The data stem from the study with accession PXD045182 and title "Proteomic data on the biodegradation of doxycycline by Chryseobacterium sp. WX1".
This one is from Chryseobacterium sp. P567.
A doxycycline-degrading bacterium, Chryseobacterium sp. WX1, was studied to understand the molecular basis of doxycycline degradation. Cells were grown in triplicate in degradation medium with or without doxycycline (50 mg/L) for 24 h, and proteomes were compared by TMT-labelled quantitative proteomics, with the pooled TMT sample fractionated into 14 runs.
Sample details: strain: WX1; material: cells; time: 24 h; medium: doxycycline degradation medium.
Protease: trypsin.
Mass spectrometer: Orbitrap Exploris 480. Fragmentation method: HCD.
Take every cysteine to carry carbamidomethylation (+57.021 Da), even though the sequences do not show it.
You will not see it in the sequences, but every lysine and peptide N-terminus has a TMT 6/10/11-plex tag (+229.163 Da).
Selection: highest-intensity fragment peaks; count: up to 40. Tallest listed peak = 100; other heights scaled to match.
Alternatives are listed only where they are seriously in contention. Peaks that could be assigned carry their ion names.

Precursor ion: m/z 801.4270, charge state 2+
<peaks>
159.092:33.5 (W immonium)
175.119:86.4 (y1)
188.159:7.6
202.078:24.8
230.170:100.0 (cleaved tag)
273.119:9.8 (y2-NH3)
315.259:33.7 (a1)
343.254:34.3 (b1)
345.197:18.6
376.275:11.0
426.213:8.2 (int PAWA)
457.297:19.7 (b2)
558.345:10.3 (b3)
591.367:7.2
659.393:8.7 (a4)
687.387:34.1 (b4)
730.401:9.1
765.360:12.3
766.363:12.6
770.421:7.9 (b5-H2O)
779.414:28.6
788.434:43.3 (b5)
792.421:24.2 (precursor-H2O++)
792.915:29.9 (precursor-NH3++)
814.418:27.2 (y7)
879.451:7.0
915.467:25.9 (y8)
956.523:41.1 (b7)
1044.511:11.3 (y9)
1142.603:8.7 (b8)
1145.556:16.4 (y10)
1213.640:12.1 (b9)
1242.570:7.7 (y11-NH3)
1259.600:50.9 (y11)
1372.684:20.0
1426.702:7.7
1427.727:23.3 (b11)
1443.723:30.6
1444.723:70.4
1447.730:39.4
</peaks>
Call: INTETPAWAVDR (near certain)
Mods: only the fixed ones | Elemental formula: C68[13C]4H113N18[15N]O22 | Precursor mass error: -1.1 ppm | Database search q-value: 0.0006 | Measured neutral mass: 1600.839 Da | Stretches of unproven order: P6-A7, V10-D11